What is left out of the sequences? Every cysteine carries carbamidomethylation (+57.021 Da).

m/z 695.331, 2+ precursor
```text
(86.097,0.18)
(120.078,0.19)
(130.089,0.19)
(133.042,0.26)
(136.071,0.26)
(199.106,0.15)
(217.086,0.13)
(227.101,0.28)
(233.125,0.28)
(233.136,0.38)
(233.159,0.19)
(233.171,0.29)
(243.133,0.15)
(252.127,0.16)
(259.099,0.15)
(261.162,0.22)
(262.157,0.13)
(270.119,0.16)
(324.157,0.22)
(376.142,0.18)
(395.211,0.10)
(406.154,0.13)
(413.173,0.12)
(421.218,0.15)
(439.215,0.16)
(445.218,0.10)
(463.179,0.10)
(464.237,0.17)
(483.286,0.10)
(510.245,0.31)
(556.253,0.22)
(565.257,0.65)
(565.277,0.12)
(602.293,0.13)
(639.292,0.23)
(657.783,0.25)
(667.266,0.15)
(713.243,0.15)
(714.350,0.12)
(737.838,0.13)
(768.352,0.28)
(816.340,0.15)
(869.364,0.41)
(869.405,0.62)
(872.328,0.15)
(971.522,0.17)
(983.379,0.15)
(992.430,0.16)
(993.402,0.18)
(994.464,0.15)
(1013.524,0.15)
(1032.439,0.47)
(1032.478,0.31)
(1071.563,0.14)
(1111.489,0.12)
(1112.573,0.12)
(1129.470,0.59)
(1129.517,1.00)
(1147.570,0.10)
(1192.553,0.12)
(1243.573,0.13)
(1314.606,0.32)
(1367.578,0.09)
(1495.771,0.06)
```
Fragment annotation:
mz,ion
639.292,y5
768.352,y6 +E
869.405,y7 +T
1032.439,y8 +Y
1129.517,y9 +P
565.257,y9^2+
261.162,b2 +FI
1243.573,b10
130.089,y1-17
1111.489,y9-18
556.253,y9-18^2+
233.171,a2
86.097,imm L/I
120.078,imm F
Candidates:
* FIPYTEEFSEK, 99%
Elemental formula: C66H92N12O21; Bond coverage: 6 of 10; Precursor neutral mass: 1388.647 Da; Residues the ladder does not order: F1-I2, E7-E10

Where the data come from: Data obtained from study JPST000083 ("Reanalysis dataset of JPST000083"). The sample originates from Homo sapiens. Recorded for this sample: strain: 414C2 induced pluripotent stem cell line; material: cells. enzyme=trypsin. The mass spectrometer was TripleTOF 5600.